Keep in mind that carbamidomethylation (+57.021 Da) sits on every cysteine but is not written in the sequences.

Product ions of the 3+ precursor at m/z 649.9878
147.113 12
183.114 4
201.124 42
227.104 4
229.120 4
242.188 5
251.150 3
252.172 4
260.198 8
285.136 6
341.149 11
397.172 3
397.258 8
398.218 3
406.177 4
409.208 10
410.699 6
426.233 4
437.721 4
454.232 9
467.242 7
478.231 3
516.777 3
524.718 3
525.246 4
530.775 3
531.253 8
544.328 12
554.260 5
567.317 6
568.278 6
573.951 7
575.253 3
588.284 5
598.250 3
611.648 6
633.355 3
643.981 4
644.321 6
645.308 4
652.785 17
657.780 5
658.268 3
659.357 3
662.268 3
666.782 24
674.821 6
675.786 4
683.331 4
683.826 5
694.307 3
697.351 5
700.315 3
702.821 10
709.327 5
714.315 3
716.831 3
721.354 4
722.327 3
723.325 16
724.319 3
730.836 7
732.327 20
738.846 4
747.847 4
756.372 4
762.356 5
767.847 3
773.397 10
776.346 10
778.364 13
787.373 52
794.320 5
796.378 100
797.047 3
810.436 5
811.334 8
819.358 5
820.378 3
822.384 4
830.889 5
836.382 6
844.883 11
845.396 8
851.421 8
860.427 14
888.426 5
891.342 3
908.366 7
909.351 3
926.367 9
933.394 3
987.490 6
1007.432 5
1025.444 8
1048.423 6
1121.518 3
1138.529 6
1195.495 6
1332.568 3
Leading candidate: DLKPENILVDNDFHIK, carrying a calcium ion in place of two protons (+37.947 Da) at an undetermined site
Confidence in the match: strong, 90%
Lower-ranked matches: none
Protein's organism: Homo sapiens
Precursor neutral mass: 1946.942 Da
Annotation: y1 = 147.113 | a2 = 201.124 | PE internal = 227.104 | b2 = 229.120 | y2-H2O = 242.188 | HI internal = 251.150 | y2 = 260.198 | FH internal = 285.136 | PEN internal = 341.149 | y3 = 397.258 | FHI internal = 398.218 | PENI internal = 454.232 | y13+++ = 531.253 | y4 = 544.328 | PENIL internal = 567.317 | y14+++ = 573.951 | b10++ = 588.284 | y15+++ = 611.648 | p-H2O+++ = 643.981 | p-NH3+++ = 644.321 | b11++ = 645.308 | y5 = 659.357 | y11-NH3++ = 674.821 | y11++ = 683.331 | b12-NH3++ = 694.307 | b6 = 697.351 | b12++ = 702.821 | y12-H2O++ = 738.846 | y12++ = 747.847 | y6-NH3 = 756.372 | b13-NH3++ = 767.847 | y6 = 773.397 | b13++ = 776.346 | y13-H2O++ = 787.373 | y13++ = 796.378 | b7 = 810.436 | b14-NH3++ = 836.382 | b14++ = 844.883 | y14-H2O++ = 851.421 | y14++ = 860.427 | y7-H2O = 908.366 | y7-NH3 = 909.351 | y7 = 926.367 | y8-H2O = 1007.432 | y8 = 1025.444 | y9 = 1138.529

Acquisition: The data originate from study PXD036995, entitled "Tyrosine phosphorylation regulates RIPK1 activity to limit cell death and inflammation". Sample from Homo sapiens. The sample: strain: HEK293T; material: cells; genotype: overexpression of Flag-tagged human RIPK1; treatment: anti-Flag pull-down of Flag-RIPK1; extract: anti-Flag immunoprecipitate, in-gel tryptic digest. Digestion: trypsin. The mass spectrometer used was Orbitrap Fusion, with HCD as the fragmentation method.